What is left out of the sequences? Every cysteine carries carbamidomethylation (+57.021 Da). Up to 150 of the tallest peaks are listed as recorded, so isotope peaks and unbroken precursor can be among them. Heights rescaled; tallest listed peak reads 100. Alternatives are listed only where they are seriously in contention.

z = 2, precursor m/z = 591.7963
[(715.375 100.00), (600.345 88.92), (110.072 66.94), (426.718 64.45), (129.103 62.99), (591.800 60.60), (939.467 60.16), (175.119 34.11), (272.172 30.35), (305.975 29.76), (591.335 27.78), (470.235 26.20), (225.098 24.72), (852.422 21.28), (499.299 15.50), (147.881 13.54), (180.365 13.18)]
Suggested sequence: GSVSHDTVQPR
Confidence in the match: 99%
Share of listed intensity explained: 80%
Protein match: RalBP1-associated Eps domain-containing protein 1 (REPS1, Q96D71)
Organism: Homo sapiens
Stretches of unproven order: G1-V3, V8-Q9
Ions assigned:
immonium H 110.072
y1 175.119
int SH 225.098
y2 272.172
y7²⁺ 426.718
y8²⁺ 470.235
y4 499.299
precursor²⁺ 591.800
y5 600.345
y6 715.375
y7 852.422
y8 939.467

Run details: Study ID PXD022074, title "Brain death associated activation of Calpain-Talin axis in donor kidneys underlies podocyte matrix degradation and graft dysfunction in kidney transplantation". Origin (species): Homo sapiens. The study asks whether proteolytic degradation of podocyte cytoskeletal proteins in kidneys donated after brain death relates to post-transplant graft dysfunction. Pooled donor kidney biopsies from suboptimal and good outcome groups were separated by SDS-PAGE, and gel lanes were cut into slices for protein topography and migration analysis (PROTOMAP). Each pool was run in two aliquot lanes. Recorded for this sample: run type: fraction series; material: kidney cortex biopsy, pooled; fraction: gel slice 07. The digestion used trypsin. Instrument: Q Exactive HF.